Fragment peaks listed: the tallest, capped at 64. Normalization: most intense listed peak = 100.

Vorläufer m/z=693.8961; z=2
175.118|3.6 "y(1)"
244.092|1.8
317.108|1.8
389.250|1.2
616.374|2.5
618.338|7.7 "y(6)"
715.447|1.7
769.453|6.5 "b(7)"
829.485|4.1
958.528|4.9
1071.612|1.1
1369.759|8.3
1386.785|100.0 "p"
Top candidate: RLLVATN(deam)GIAAMR
Estimated probability: 0.55
Could also be: LTEANRANKTLR (confidence 0.05)
Measured neutral mass: 1385.778 Da

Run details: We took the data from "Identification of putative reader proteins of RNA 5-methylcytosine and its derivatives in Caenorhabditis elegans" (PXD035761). Species: Caenorhabditis elegans. Sample details: material: whole worm lysate, RNA bait pulldown; time: gravid adult; medium: NGM plates with E. coli HB101. The sample was digested using trypsin. Instrument of acquisition: Q Exactive. The software merged each recognised isotope cluster into one peak at charge 1.